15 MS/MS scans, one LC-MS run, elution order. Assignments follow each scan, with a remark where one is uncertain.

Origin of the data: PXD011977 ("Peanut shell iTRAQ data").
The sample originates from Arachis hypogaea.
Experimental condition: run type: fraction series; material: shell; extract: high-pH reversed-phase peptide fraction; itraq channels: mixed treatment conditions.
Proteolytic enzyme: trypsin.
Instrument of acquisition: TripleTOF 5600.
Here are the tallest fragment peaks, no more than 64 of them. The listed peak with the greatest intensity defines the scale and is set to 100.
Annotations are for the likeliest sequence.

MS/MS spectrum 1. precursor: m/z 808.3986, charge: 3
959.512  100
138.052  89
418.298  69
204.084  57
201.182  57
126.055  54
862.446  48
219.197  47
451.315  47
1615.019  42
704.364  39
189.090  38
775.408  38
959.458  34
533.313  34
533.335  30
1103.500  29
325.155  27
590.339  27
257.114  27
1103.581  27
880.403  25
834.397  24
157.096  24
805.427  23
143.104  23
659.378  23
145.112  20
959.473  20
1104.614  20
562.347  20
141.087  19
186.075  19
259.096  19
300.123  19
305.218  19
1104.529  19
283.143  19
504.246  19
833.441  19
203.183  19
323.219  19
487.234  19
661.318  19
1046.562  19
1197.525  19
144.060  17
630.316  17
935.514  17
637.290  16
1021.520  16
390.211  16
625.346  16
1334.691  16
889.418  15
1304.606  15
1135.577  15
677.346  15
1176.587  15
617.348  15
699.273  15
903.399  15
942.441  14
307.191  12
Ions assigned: y4 = 390.211; b1 = 418.298; y5-17 = 487.234; y5 = 504.246; a3 = 562.347; b3 = 590.339; y6 = 617.348; y7 = 704.364; y8 = 775.408; b5 = 833.441; y9 = 862.446; y10 = 959.473; b7 = 1021.520
Possible identities:
1) (+304.21)-LN(+0.98)GNETSNNAGSPSASLNSAGR, high
Chemical formula: C89[13C]7H159N32[15N]O40
Theoretical neutral mass: 2422.1627 Da
Cleavages seen: 11 of 21
Order not fixed by the main ion series: N2-G3, N4-E5, T6-S7, N8-S12, S19-R22

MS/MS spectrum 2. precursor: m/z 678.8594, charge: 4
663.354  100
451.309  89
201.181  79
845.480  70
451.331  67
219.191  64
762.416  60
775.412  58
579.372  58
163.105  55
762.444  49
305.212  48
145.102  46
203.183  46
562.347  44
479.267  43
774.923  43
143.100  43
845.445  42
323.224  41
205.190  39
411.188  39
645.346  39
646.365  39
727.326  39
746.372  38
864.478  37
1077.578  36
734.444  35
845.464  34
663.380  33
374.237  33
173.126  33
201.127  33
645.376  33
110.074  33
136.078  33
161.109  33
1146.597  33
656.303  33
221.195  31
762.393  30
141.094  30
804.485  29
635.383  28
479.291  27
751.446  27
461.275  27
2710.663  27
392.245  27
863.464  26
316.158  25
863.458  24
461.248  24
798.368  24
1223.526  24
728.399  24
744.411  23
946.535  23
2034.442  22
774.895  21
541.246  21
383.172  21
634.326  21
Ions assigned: tag ion = 305.212; b1 = 392.245; int(SPPE) = 411.188; b2-18 = 461.275; y2-17 = 562.347; y2 = 579.372; b4-18 = 645.346; b4 = 663.354; y4-17 = 734.444; b5-18 = 744.411; b5 = 762.444; y13^2+ = 774.923; y5-18 = 804.485; b6-18 = 845.464; b6 = 863.464; b8 = 1077.578; b9-18 = 1146.597
Possible identities:
1) (+304.21)-SSPSVTVDSPPESSSAAAATQK(+304.21), fairly high
Chemical formula: C100[13C]14H190N30[15N]2O43
Theoretical neutral mass: 2711.4075 Da
Cleavages seen: 7 of 21
Order not fixed by the main ion series: S2-S4, V7-D8, P10-T20, Q21-K22

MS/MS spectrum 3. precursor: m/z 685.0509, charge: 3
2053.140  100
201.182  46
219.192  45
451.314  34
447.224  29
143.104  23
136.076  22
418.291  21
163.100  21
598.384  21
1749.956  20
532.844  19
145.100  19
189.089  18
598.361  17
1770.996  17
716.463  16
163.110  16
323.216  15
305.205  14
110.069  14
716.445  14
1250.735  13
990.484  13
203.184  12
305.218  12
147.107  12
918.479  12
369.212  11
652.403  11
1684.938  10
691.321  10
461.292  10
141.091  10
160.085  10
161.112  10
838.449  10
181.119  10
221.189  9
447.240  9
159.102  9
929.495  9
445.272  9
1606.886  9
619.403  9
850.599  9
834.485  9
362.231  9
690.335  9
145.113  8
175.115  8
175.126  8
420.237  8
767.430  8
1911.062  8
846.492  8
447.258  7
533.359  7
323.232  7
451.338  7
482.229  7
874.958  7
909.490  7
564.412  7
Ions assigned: y1 = 175.115; b1 = 418.291; y4 = 447.224; b4^2+ = 532.844; b11-18^2+ = 838.449; b2 = 850.599; b6 = 1250.735; b10 = 1606.886
Possible identities:
1) (+304.21)-LK(+304.21)VDGEIAGN(+0.98)SQGR, low

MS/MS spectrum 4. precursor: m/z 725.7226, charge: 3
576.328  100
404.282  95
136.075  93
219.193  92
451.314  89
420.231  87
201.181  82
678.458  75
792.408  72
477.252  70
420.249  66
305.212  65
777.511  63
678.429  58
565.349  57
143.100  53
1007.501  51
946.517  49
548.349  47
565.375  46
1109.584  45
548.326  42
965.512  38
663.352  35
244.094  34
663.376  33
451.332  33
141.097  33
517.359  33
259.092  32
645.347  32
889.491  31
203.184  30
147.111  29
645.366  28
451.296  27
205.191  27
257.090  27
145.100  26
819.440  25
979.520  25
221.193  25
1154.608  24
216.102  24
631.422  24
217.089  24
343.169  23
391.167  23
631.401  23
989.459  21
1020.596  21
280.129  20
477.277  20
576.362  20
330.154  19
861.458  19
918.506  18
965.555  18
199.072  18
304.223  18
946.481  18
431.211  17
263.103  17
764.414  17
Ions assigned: tag ion = 305.212; y1 = 451.314; b2 = 477.252; a3 = 548.326; b3 = 576.328; b4-18 = 645.347; b4 = 663.352; y3 = 678.458; y4 = 777.511; b5 = 792.408; b7 = 1007.501; y6 = 1020.596
Possible identities:
1) (+304.21)-DGVSESQFN(+0.98)QVLNK(+304.21) as its M+1 isotope, medium
2) (+304.21)-DGVSESQFNQ(+0.98)VLNK(+304.21) as its M+1 isotope, very low

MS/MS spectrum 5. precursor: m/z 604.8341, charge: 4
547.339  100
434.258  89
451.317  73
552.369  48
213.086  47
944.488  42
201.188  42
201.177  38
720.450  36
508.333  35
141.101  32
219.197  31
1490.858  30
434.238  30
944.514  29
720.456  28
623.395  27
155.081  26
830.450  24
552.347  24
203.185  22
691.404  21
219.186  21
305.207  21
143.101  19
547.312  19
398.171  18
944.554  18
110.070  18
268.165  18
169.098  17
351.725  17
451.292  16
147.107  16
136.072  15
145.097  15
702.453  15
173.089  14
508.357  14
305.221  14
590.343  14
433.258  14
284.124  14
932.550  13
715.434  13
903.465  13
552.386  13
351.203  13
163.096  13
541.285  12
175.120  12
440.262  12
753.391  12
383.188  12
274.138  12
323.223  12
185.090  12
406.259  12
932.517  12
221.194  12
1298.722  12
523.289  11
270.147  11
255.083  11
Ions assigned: int(PGL) = 268.165; int(ATP) = 270.147; int(TAT) = 274.138; int(PAN(+0.98)) = 284.124; y4-18^2+ = 351.725; a1 = 406.259; b1 = 434.258; y1 = 451.317; b2 = 547.339; y2 = 552.369; y3 = 623.395; y4-18 = 702.453; b4 = 715.434; y4 = 720.456; b5 = 830.450; y6 = 932.550; b6 = 944.488
Possible identities:
1) (+304.21)-ELPAN(+0.98)NPGLTATPDPATK(+304.21), fairly high
2) (+304.21)-ELPANN(+0.98)PGLTATPDPATK(+304.21), very low
Same sequence; the site is what is uncertain.
Chemical formula: C92[13C]14H174N26[15N]2O35
Theoretical neutral mass: 2415.3107 Da
Cleavages seen: 10 of 17
Order not fixed by the main ion series: P3-A4, P7-T12, P13-D14

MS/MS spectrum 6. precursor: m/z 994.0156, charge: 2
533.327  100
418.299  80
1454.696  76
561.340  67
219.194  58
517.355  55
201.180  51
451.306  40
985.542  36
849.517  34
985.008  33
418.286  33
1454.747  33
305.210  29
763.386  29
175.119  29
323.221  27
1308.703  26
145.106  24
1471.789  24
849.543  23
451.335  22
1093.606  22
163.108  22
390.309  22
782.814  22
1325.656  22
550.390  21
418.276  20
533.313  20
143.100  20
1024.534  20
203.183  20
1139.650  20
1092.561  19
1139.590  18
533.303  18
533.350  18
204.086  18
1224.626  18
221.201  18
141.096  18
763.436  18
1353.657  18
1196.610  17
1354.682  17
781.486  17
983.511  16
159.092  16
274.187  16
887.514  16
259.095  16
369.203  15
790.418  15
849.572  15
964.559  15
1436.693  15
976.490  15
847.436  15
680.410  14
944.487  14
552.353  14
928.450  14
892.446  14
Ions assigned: y1 = 175.119; y2 = 274.187; a1 = 390.309; b1 = 418.299; b2 = 533.327; y5 = 561.340; y7 = 763.386; b5-18 = 790.418; y8 = 892.446; prec-18^2+ = 985.008; y10 = 1092.561; b9 = 1224.626; y13 = 1353.657; y14-18 = 1436.693; y14 = 1454.696
Possible identities:
1) (+304.21)-LN(+0.98)TSSSSLESDSSLVR, high
Chemical formula: C74[13C]7H139N22[15N]O34
Theoretical neutral mass: 1986.0060 Da
Cleavages seen: 9 of 15
Order not fixed by the main ion series: S7-L8, S10-D11, S12-L14

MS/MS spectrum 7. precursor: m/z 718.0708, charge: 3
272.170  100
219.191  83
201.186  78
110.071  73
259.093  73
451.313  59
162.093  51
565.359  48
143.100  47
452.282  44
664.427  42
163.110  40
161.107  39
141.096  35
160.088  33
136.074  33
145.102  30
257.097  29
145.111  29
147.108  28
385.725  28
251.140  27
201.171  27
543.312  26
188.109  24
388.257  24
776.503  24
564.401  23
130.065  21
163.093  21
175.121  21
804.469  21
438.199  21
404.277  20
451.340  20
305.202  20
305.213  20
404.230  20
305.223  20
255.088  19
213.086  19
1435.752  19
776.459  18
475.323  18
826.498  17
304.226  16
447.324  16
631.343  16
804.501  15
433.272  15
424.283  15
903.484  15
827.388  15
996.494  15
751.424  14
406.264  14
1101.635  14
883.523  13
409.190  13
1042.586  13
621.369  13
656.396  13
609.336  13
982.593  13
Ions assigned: H immonium = 110.071; tag ion = 305.213; a1 = 424.283; y1 = 451.313; b1 = 452.282; y2 = 564.401; b2 = 565.359; b3 = 664.427; y4 = 826.498; b7 = 1101.635
Possible identities:
1) (+304.21)-FLVPPQDSHMMIK(+304.21) as its M+1 isotope, high
Chemical formula: C84[13C]14H159N23[15N]2O24S2
Theoretical neutral mass: 2150.1842 Da
Cleavages seen: 7 of 12
Order not fixed by the main ion series: P4-D7, S8-H9

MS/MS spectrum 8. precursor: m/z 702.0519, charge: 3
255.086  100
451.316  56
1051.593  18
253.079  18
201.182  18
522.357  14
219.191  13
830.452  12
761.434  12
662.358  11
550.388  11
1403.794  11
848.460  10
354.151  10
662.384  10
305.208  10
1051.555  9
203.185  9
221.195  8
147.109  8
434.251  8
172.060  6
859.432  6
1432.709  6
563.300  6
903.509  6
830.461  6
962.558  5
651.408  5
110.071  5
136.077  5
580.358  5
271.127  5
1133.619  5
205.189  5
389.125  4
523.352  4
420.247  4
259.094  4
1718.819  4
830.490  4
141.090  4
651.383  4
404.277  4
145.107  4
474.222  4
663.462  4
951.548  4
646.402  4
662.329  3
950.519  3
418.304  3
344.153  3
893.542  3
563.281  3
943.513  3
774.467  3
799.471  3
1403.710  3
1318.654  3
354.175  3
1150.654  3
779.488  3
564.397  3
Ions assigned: b1 = 434.251; y1 = 451.316; y2 = 522.357; y7-17^2+ = 563.281; b2 = 563.300; y3 = 651.408; b3 = 662.358; b4 = 761.434; b5-18 = 830.452; b5 = 848.460
Possible identities:
1) (+304.21)-EEVVSLQESFEAK(+304.21) as its M+1 isotope, fairly high
2) (+304.21)-EEVVSLQ(+0.98)ESFEAK(+304.21), very low
The 1 Da shift has two readings: isotope or deamidation.
Chemical formula: C79[13C]14H151N21[15N]2O31
Theoretical neutral mass: 2102.1357 Da
Cleavages seen: 8 of 12
Order not fixed by the main ion series: L6-F10

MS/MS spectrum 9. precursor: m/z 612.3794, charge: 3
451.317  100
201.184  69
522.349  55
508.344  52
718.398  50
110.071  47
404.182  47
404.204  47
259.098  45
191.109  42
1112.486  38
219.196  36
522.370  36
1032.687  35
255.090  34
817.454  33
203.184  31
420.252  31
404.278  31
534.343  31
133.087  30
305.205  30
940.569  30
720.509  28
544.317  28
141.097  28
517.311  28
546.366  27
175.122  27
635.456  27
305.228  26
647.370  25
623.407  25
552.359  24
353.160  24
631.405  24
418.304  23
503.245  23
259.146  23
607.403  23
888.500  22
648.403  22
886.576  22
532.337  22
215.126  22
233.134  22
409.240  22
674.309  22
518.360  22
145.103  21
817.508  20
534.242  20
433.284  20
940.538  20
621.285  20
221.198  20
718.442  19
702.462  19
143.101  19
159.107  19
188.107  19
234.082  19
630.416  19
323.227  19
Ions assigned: b1 = 418.304; y1 = 451.317; y2 = 522.349; b2 = 532.337; b3 = 647.370; b4 = 718.398; b5 = 817.454; b6 = 888.500
Possible identities:
1) (+304.21)-INN(+0.98)AVAQALLAK(+304.21), fairly high
Chemical formula: C68[13C]14H143N21[15N]2O23
Theoretical neutral mass: 1834.1138 Da
Cleavages seen: 8 of 11
Order not fixed by the main ion series: Q7-L10

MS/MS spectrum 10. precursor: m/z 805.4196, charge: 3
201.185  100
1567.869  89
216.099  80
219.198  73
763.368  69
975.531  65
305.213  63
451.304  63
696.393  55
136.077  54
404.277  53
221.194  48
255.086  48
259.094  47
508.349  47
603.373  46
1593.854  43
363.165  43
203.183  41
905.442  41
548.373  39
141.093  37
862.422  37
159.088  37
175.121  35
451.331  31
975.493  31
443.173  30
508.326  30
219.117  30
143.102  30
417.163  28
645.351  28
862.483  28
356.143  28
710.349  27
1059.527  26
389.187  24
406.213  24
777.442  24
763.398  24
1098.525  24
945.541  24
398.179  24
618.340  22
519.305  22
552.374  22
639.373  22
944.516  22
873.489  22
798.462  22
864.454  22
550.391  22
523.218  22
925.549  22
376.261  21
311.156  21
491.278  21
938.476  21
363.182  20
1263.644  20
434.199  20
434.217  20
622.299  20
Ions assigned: b2 = 216.099; tag ion = 305.213; b3 = 363.165; b4 = 434.199; y2 = 508.349; y3 = 639.373; y4 = 696.393; y6 = 944.516; y7 = 1059.527
Possible identities:
1) TNFAVPSGSNPVAIDFTGMGK(+304.21), fairly high
Chemical formula: C100[13C]7H168N27[15N]O33S
Theoretical neutral mass: 2413.2255 Da
Cleavages seen: 8 of 20
Order not fixed by the main ion series: T1-N2, V5-I14, F16-T17, G20-K21

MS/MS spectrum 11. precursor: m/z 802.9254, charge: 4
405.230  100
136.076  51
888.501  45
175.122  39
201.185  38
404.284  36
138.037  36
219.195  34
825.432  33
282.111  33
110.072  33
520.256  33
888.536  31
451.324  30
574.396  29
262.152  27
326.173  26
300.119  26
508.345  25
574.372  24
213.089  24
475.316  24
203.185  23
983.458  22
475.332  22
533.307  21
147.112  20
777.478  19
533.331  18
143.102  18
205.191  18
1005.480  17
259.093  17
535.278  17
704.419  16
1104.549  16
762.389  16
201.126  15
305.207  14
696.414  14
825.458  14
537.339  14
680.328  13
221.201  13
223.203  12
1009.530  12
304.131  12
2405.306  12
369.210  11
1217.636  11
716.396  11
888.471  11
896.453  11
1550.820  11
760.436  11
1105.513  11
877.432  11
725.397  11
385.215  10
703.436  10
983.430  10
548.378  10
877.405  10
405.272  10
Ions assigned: Y immonium = 136.076; b1 = 404.284; b4 = 760.436; y13 = 1550.820
Possible identities:
1) (+304.21)-VINETVDPTN(+0.98)QAALLQLC(+57.02)NSYNLTIV, very low
2) (+304.21)-VINETVDPTNQAALLQLC(+57.02)NSYNLTIV as its M+1 isotope, very low
3) (+304.21)-VIN(+0.98)ETVDPTNQAALLQLC(+57.02)NSYNLTIV, very low
4) (+304.21)-VINETVDPTNQAALLQLC(+57.02)NSYN(+0.98)LTIV, very low
The 1 Da shift has two readings: isotope or deamidation.

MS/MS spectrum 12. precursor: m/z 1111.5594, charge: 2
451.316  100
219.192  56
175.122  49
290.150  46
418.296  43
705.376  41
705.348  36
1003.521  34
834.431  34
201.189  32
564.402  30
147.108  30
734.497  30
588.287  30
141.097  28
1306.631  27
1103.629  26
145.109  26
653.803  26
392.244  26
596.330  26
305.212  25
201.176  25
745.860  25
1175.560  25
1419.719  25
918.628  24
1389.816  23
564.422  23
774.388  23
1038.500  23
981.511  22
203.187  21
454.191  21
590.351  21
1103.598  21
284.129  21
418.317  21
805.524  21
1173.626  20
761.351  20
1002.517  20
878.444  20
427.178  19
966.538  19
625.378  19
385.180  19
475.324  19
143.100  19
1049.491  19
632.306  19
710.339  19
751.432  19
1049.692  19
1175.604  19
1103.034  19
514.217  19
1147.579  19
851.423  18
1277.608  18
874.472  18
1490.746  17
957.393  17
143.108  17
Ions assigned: y1 = 175.122; y2 = 290.150; b1 = 392.244; b3 = 596.330; y5 = 632.306; y6-18 = 761.351; y15-18^2+ = 878.444; y9 = 1049.491; prec-17^2+ = 1103.034; b8 = 1173.626
Possible identities:
1) (+304.21)-SGFTSEFLAQAFQVDDR, low

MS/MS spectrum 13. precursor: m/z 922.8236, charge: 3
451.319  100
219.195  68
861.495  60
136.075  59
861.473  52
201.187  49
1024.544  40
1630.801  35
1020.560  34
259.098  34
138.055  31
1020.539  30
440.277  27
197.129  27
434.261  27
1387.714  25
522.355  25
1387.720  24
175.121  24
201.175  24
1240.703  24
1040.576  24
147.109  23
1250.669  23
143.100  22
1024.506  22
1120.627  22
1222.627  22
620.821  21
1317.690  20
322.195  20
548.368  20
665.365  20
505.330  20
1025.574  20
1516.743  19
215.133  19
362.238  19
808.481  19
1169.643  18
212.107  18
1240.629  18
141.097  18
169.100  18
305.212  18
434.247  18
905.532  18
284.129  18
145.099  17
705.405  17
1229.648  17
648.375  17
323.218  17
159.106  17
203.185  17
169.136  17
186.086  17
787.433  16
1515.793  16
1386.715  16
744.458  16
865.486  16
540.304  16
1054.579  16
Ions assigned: tag ion = 305.212; y5-18^2+ = 434.247; b1 = 434.261; y1 = 451.319; y2-17 = 505.330; y2 = 522.355; b3 = 648.375; b4 = 705.405; b6 = 905.532; b7 = 1020.560; y9 = 1229.648; b9 = 1250.669; y13-17 = 1630.801
Possible identities:
1) (+304.21)-ELTGTVDVMSSISSLGDTFAK(+304.21), low

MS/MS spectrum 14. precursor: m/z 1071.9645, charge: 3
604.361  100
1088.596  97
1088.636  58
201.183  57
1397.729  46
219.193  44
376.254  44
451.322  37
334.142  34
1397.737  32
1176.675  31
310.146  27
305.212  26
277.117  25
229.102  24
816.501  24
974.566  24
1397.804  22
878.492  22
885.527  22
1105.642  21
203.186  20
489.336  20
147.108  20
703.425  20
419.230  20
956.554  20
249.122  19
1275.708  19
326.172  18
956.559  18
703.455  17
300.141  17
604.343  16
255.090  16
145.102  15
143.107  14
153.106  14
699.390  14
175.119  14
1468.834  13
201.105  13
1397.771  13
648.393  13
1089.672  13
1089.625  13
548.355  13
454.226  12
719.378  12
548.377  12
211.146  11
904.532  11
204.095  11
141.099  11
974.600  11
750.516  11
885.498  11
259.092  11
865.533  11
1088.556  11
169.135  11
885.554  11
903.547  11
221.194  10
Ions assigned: tag ion = 305.212; int(PVE) = 326.172; b1 = 376.254; y1 = 451.322; b2 = 489.336; b3 = 604.361; b4 = 703.425; y4 = 750.516; b5 = 816.501; y5 = 865.533; b6-18 = 885.527; b6 = 903.547; b7-18 = 956.559; b7 = 974.566; b8 = 1105.642; b9 = 1176.675; b10 = 1275.708
Possible identities:
1) (+304.21)-ALDVLSAMAVPVELSDK(+304.21)DSLVK(+304.21) as its M+1 isotope, high
Chemical formula: C122[13C]21H246N33[15N]3O43S
Theoretical neutral mass: 3211.8506 Da
Cleavages seen: 13 of 21
Order not fixed by the main ion series: P11-K17, S19-V21

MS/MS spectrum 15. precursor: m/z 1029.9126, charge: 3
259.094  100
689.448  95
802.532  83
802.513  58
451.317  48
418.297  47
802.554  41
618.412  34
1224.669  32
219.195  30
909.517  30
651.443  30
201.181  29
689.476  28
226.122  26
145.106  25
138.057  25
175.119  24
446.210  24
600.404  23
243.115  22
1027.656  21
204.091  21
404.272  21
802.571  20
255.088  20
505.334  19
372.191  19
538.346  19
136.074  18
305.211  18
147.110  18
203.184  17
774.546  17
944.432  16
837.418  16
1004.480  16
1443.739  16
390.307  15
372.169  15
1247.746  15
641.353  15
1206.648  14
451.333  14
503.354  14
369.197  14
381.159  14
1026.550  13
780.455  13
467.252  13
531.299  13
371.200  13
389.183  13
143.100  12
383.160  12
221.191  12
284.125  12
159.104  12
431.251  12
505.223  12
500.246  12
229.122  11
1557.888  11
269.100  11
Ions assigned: Y immonium = 136.074; tag ion = 305.211; int(PQY) = 389.183; a1 = 390.307; b1 = 418.297; y1 = 451.317; b2 = 505.334; y2 = 538.346; b3-18 = 600.404; b3 = 618.412; y3 = 651.443; b4 = 689.448; b5 = 802.532; y5 = 909.517; b7 = 1027.656; y8-18 = 1206.648; y8 = 1224.669; b9 = 1247.746
Possible identities:
1) (+304.21)-LSLAIPQYGIFENIN(+0.98)SLEELSK(+304.21), low
2) (+304.21)-LSLAIPQYGIFENINSLEELSK(+304.21) as its M+1 isotope, very low
3) (+304.21)-LSLAIPQYGIFEN(+0.98)INSLEELSK(+304.21), very low
The 1 Da shift has two readings: isotope or deamidation.